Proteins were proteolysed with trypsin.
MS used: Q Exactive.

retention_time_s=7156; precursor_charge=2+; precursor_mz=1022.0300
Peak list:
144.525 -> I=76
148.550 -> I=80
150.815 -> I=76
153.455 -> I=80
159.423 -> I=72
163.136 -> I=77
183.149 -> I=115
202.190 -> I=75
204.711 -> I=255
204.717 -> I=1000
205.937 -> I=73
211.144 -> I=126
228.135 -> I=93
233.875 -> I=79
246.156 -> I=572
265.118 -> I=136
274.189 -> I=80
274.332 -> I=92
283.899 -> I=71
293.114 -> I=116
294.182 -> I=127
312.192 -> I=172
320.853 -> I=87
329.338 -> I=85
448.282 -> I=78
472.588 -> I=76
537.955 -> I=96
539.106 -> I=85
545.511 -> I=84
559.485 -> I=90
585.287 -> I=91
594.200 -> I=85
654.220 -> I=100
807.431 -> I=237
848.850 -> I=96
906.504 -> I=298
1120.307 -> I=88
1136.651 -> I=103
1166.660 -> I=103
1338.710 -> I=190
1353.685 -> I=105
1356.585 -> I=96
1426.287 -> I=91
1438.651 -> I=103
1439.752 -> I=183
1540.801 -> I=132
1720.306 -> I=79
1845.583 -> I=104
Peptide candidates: {"YEPLTTGDFLVSFLVDAR": "90%"}
PTMs: none | Formula: C95H143N21O29 | Monoisotopic mass: 2042.0361 Da | Error: +4.6 ppm | Explained intensity: 36% | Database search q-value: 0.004 | Observed mass: 2042.045 Da
Fragment matches: y2 at 246.156, a2 at 265.118, b2 at 293.114, int. PLT-H2O at 294.182, int. PLT at 312.192, int. PLTTGD at 585.287, y7 at 807.431, y8 at 906.504, y10 at 1166.660, y12 at 1338.710, y13 at 1439.752, y14 at 1540.801